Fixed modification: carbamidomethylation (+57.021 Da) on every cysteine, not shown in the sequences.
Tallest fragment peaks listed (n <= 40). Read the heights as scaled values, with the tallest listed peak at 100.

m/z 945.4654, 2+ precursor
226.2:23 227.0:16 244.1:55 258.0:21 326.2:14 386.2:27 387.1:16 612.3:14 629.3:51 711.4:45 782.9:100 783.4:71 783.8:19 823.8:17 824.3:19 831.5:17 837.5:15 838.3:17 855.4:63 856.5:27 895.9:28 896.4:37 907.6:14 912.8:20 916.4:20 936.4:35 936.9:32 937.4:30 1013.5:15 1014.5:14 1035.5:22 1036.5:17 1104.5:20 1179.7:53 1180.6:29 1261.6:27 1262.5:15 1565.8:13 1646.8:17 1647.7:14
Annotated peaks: 226.2 = y2-H2O, 244.1 = y2, 326.2 = b3, 612.3 = y5-NH3, 629.3 = y5, 711.4 = b6, 782.9 = y13 2+, 823.8 = b14 2+, 837.5 = y7-H2O, 838.3 = y7-NH3 or y14-H2O 2+, 855.4 = y7, 856.5 = y7 M+1, 896.4 = y15 2+, 1035.5 = b9, 1036.5 = b9 M+1, 1104.5 = a10, 1179.7 = y10, 1180.6 = y10 M+1, 1261.6 = b11, 1262.5 = b11 M+1, 1646.8 = b14, 1647.7 = b14 M+1
Peptide call: VPEPCQPKVPEPCQPK, probability 90%
Formula: C82H132N22O25S2
Calculated monoisotopic mass: 1888.9175 Da
Error: -0.7 ppm
Explained intensity: 62%
Protein match: Cornifin-A (SPRR1A, P35321)
Location: 53-68
Organism: Homo sapiens
Observed mass: 1888.916 Da
Stretches of unproven order: P2-E3, P4-Q6, P7-V9, P10-E11, P12-Q14, P15-K16

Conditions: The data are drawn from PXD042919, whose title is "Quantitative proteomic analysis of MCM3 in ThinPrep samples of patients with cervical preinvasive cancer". The sample was taken from Homo sapiens. Pilot clinical proteomics study testing whether proteins measured in residual ThinPrep cervical cytology samples (notably MCM3 and EVPL) can discriminate women with no lesion (NILM), ASC-US and low-grade lesion or worse (≥LSIL). These runs are the label-free DDA shotgun analyses of individual patient ThinPrep samples, measured in monthly batches on two Orbitrap instruments; targeted PRM was used for quantification. Sample conditions: material: cervical cytology cells (ThinPrep liquid-based sample); method: Orbitrap Fusion, DDA. enzyme=trypsin. MS2 resolution: low (0.5 m/z tolerance).